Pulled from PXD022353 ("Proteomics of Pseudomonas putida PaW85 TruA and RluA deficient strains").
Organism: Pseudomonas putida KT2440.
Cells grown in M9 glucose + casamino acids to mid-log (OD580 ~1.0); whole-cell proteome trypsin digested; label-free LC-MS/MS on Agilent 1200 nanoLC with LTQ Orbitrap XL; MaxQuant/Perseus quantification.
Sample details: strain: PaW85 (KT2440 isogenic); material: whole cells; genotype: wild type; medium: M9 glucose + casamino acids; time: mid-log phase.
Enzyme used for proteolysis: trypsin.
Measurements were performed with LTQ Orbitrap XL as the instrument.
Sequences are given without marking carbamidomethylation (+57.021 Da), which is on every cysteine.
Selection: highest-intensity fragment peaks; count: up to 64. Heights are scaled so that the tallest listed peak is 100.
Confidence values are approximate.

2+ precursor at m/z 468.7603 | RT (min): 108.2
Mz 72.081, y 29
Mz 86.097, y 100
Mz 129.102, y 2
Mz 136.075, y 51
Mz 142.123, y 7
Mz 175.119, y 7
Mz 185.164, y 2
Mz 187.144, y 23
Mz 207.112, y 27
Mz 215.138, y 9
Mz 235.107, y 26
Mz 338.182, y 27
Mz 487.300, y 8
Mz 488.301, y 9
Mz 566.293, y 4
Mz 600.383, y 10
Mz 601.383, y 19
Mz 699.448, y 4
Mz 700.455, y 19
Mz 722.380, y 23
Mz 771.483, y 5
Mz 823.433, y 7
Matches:
1. LTGVLDYR	98%
Monoisotopic mass: 935.5076 Da
Precursor mass error: -1.7 ppm
Matched intensity: 67%
Species: Pseudomonas putida
Neutral mass: 935.506 Da
Order not fixed by the main ion series: G3-V4, L5-D6
Assignments:
Mz 72.081, y 29, ann imm. V
Mz 86.097, y 100, ann imm. L/I
Mz 129.102, y 2, ann ?
Mz 136.075, y 51, ann imm. Y
Mz 142.123, y 7, ann ?
Mz 175.119, y 7, ann y1
Mz 185.164, y 2, ann ?
Mz 187.144, y 23, ann a2
Mz 207.112, y 27, ann ?
Mz 215.138, y 9, ann b2
Mz 235.107, y 26, ann ?
Mz 338.182, y 27, ann y2
Mz 487.300, y 8, ann ?
Mz 488.301, y 9, ann ?
Mz 566.293, y 4, ann y4
Mz 600.383, y 10, ann ?
Mz 601.383, y 19, ann ?
Mz 699.448, y 4, ann ?
Mz 700.455, y 19, ann ?
Mz 722.380, y 23, ann y6
Mz 771.483, y 5, ann ?
Mz 823.433, y 7, ann y7